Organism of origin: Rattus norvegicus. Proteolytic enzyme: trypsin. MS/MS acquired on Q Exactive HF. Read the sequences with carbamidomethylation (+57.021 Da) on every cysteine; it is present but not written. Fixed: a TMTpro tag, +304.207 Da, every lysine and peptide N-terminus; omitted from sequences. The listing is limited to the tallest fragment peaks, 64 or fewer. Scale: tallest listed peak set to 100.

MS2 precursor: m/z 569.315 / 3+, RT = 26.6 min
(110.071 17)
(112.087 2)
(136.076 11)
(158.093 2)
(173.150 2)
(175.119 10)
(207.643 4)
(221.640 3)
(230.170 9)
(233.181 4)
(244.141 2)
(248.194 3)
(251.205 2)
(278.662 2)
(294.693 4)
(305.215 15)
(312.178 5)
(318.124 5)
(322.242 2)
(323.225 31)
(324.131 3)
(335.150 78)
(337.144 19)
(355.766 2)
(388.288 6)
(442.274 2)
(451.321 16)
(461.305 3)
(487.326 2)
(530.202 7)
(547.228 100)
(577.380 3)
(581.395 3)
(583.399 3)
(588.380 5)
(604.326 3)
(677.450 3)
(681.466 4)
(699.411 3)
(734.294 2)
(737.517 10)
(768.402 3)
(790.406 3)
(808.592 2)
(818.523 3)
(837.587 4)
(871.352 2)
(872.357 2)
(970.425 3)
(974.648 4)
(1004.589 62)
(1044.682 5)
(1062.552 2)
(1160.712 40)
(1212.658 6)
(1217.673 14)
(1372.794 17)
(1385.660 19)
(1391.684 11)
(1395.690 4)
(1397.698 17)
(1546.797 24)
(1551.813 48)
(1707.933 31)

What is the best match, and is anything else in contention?
KVHADPDCR
How sure: confident
Competing matches: none

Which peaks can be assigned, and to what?
mz,ion
175.119,y1
335.150,y2
547.228,y4
737.517,b1
487.326,b3++
1044.682,b4
158.093,y1-NH3
318.124,y2-NH3
530.202,y4-NH3
808.592,a2
324.131,internal HAD
110.071,imm(H)
112.087,imm(R-NH3)
305.215,intact tag

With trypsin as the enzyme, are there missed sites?
The peptide has 1, after K1.